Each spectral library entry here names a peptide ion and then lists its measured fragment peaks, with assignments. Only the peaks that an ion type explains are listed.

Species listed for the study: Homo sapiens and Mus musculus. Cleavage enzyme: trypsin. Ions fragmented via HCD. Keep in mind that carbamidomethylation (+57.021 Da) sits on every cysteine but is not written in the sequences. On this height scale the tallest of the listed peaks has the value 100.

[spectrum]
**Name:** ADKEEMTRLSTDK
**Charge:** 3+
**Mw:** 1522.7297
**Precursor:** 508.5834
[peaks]
129.10, 100.0 (y1-H2O)
130.09, 29.2 (y1-NH3)
147.11, 35.3 (y1)
159.08, 11.8 (a2)
187.07, 12.0 (b2)
446.56, 21.6 (y11+++)
476.25, 13.7 (y8++)
484.91, 11.9 (y12+++)
540.77, 29.6 (y9++)
596.29, 25.2 (y10-H2O++)
605.29, 69.9 (y10++)
669.34, 24.3 (y11++)
726.85, 11.8 (y12++)
1080.53, 12.0 (y9)
Confidence: 0.99

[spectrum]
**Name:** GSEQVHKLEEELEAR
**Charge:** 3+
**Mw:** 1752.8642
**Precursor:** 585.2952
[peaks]
110.07, 39.6 (imm(H))
117.07, 23.3 (a2)
145.06, 33.2 (b2)
175.12, 26.4 (y1)
246.16, 59.4 (y2)
256.09, 24.8 (b3-H2O)
375.20, 32.0 (y3)
488.28, 43.2 (y4)
617.33, 43.6 (y5)
627.33, 100.0 (y10++)
676.86, 47.9 (y11++)
731.88, 28.3 (y12-H2O++)
732.38, 45.4 (y12-NH3++)
740.89, 27.5 (y12++)
746.37, 75.7 (y6)
796.40, 29.6 (y13-H2O++)
805.41, 44.7 (y13++)
875.41, 64.9 (y7)
988.49, 90.8 (y8)
1116.58, 48.5 (y9)
Confidence: 0.99

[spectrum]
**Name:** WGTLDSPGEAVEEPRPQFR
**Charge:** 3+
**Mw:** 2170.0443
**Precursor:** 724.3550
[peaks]
120.08, 18.5 (imm(F))
159.09, 44.9 (imm(W))
175.12, 28.8 (y1)
244.11, 12.2 (b2)
345.15, 18.7 (b3)
400.73, 11.2 (y6++)
614.82, 10.3 (y10++)
718.37, 18.9 (precursor-H2O+++)
756.39, 98.2 (y13++)
799.90, 100.0 (y14++)
857.42, 59.4 (y15++)
913.95, 24.1 (y16++)
964.48, 19.8 (y17++)
992.99, 33.6 (y18++)
Confidence: 0.99

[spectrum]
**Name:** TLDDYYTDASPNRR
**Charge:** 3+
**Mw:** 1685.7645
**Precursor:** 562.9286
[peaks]
112.09, 2.1 (imm(R-NH3))
136.08, 19.2 (imm(Y))
159.08, 4.3 (internal AS)
175.12, 8.3 (y1)
187.07, 2.9 (internal DA)
187.14, 86.2 (a2)
197.13, 2.7 (b2-H2O)
215.14, 12.6 (b2)
231.06, 2.1 (internal DD)
330.17, 3.6 (b3)
350.70, 26.4 (y6++)
394.13, 5.0 (internal DDY)
408.21, 2.3 (y7++)
458.73, 4.6 (y8++)
540.27, 13.2 (y9++)
621.80, 35.0 (y10++)
679.31, 29.3 (y11++)
683.36, 2.9 (y6-NH3)
727.82, 7.8 (y12-H2O++)
736.82, 100.0 (y12++)
793.37, 8.6 (y13++)
899.43, 6.4 (y8-NH3)
1062.50, 3.1 (y9-NH3)
Confidence: 0.99